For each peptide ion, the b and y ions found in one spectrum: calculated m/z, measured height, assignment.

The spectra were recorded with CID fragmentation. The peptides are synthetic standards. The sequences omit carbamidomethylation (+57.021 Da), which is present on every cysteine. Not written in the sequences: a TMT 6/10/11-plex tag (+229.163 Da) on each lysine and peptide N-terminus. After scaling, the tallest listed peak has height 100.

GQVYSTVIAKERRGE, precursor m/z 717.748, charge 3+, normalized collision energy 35
287.1917[1] [b1],
361.1830[4] [y3],
415.2502[9] [b2],
514.3187[9] [b3],
517.2841[19] [y4],
537.8145[3] [y7(2+)],
594.3565[4] [y8(2+)],
643.8907[38] [y9(2+)],
646.3267[7] [y5],
677.3820[6] [b4],
694.4146[4] [y10(2+)],
737.9306[1] [y11(2+)],
753.4583[16] [b10(2+)],
764.4140[3] [b5],
817.9796[100] [b11(2+)],
819.4623[19] [y12(2+)],
865.4617[7] [b6],
868.9965[10] [y13(2+)],
896.0301[7] [b12(2+)],
933.0258[9] [y14(2+)],
964.5301[6] [b7],
1002.5914[1] [b14(2+)],
1003.5846[3] [y6],
1077.6141[3] [b8],
1148.6512[1] [b9]

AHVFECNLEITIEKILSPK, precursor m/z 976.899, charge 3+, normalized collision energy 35
301.2073[6] [b1],
337.2259[1] [y4(2+)],
376.2757[25] [y1],
407.2265[3] [b5(2+)],
438.2662[17] [b2],
473.3285[83] [y2],
487.2418[4] [b6(2+)],
537.3347[20] [b3],
544.2632[11] [b7(2+)],
560.3605[37] [y3],
572.3969[24] [y6(2+)],
600.8053[23] [b8(2+)],
636.9182[14] [y7(2+)],
665.3266[17] [b9(2+)],
673.4446[33] [y4],
684.4031[14] [b4],
693.4603[12] [y8(2+)],
721.8686[5] [b10(2+)],
743.9841[16] [y9(2+)],
772.3925[5] [b11(2+)],
786.5287[16] [y5],
800.5261[12] [y10(2+)],
813.4457[22] [b5],
828.9345[8] [b12(2+)],
865.0474[16] [y11(2+)],
893.4558[5] [b13(2+)],
921.5894[8] [y12(2+)],
1058.6262[29] [y14(2+)],
1072.0847[47] [b14(2+)],
1087.5193[6] [b7],
1123.1476[10] [y15(2+)],
1128.6267[72] [b15(2+)],
1143.7865[10] [y6],
1185.1688[100] [b16(2+)],
1196.6818[57] [y16(2+)],
1200.6033[9] [b8],
1228.6848[84] [b17(2+)],
1246.2159[16] [y17(2+)],
1272.8291[12] [y7],
1277.2112[5] [b18(2+)],
1314.7454[38] [y18(2+)],
1329.6459[17] [b9],
1385.9132[48] [y8],
1442.7300[10] [b10],
1486.9609[11] [y9],
1543.7776[3] [b11],
1600.0449[5] [y10],
1656.8617[3] [b12],
1729.0875[5] [y11],
1785.9043[11] [b13]

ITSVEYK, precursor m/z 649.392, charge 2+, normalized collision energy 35
343.2543[37] [b1],
376.2757[29] [y1],
444.3019[20] [b2],
531.3340[22] [b3],
539.3391[66] [y2],
630.4024[25] [b4],
668.3817[37] [y3],
759.4450[55] [b5],
767.4501[22] [y4],
854.4821[38] [y5],
922.5083[16] [b6],
955.5298[100] [y6]

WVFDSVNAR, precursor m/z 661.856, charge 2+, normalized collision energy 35
230.1373[18] [y4(2+)],
246.1561[1] [y2],
273.6534[2] [y5(2+)],
331.1668[2] [y6(2+)],
360.1990[2] [y3],
416.2495[24] [b1],
459.2674[5] [y4],
515.3179[21] [b2],
546.2994[100] [y5],
777.4133[90] [b4],
808.3948[18] [y7],
864.4453[8] [b5],
907.4632[31] [y8],
963.5137[10] [b6],
1077.5566[7] [b7],
1148.5938[8] [b8]

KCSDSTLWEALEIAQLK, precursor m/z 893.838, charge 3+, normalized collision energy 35
376.2757[34] [y1],
401.2734[1] [y5(2+)],
475.2625[7] [b4(2+)],
489.3598[27] [y2],
569.3024[5] [b6(2+)],
587.4281[2] [b1],
617.4184[46] [y3],
625.8444[6] [b7(2+)],
688.4555[62] [y4],
715.4163[4] [y10(2+)],
718.8840[13] [b8(2+)],
771.9583[2] [y11(2+)],
783.4053[28] [b9(2+)],
801.5396[26] [y5],
818.9239[36] [b10(2+)],
822.4821[3] [y12(2+)],
834.4908[2] [b3],
865.9982[13] [y13(2+)],
875.4659[56] [b11(2+)],
930.5822[23] [y6],
939.9872[91] [b12(2+)],
949.5177[5] [b4],
996.5292[60] [b13(2+)],
1032.0479[100] [b14(2+)],
1036.5498[1] [b5],
1043.6663[9] [y7],
1047.0430[1] [y16(2+)],
1096.0771[87] [b15(2+)],
1114.7034[9] [y8],
1152.6191[92] [b16(2+)],
1243.7460[9] [y9],
1250.6815[4] [b7],
1429.8252[3] [y10],
1436.7609[1] [b8],
1565.8033[2] [b9],
1730.9890[2] [y13]

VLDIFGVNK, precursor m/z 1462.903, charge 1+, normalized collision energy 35
442.3227[3] [b2],
490.3187[17] [y2],
557.3496[56] [b3],
589.3871[6] [y3],
646.4086[28] [y4],
670.4337[25] [b4],
793.4769[32] [y5],
817.5021[31] [b5],
874.5236[48] [b6],
906.5610[100] [y6],
973.5920[56] [b7],
1021.5880[25] [y7],
1087.6349[37] [b8],
1134.6720[37] [y8]